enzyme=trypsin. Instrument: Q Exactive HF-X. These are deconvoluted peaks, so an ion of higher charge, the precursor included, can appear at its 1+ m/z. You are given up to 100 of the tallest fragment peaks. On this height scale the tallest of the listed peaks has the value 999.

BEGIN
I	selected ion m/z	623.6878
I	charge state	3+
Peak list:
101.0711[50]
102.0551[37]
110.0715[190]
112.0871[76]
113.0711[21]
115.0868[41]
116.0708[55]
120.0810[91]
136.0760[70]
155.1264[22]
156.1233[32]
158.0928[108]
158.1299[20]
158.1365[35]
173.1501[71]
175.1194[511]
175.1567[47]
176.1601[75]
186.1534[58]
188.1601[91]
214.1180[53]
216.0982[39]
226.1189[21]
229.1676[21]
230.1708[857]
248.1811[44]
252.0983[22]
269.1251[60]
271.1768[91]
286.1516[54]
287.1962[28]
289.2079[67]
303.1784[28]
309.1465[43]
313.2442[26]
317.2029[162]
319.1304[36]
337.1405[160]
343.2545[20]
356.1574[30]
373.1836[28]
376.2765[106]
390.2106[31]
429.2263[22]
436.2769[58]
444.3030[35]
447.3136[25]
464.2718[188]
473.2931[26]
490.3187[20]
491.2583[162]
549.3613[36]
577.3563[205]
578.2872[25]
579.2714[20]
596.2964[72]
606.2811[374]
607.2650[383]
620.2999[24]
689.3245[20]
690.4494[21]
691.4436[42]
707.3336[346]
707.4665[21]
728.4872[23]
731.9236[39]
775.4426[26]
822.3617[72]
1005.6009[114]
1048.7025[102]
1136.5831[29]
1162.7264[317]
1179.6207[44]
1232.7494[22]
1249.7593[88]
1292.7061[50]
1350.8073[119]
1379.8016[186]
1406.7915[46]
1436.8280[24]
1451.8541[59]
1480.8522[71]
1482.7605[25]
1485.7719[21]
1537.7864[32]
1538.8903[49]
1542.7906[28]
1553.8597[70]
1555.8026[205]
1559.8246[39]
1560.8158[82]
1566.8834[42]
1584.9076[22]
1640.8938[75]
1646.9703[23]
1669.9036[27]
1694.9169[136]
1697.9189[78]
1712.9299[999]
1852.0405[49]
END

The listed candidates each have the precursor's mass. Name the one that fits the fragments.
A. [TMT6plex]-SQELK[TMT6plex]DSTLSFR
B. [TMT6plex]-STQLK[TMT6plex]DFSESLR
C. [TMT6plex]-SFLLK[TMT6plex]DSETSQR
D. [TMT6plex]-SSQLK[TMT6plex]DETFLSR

It is C, [TMT6plex]-SFLLK[TMT6plex]DSETSQR. The matched b and y ions number 3 for A, 3 for B, 15 for C and 3 for D.

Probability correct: 99%
Identified fragments: {"101.0711": "Q immonium", "102.0551": "E immonium", "112.0871": "R-NH3 immonium", "120.0810": "F immonium", "158.0928": "y1-NH3", "175.1194": "y1", "230.1708": "cleaved tag", "286.1516": "y2-NH3", "289.2079": "a1", "303.1784": "y2", "317.2029": "b1", "373.1836": "y3-NH3", "390.2106": "y3", "436.2769": "a2", "464.2718": "b2", "491.2583": "y4", "549.3613": "a3", "577.3563": "b3", "620.2999": "y5", "689.3245": "y6-H2O", "707.3336": "y6", "822.3617": "y7", "1162.7264": "b6", "1179.6207": "y8", "1249.7593": "b7", "1292.7061": "y9", "1538.8903": "a10", "1566.8834": "b10"}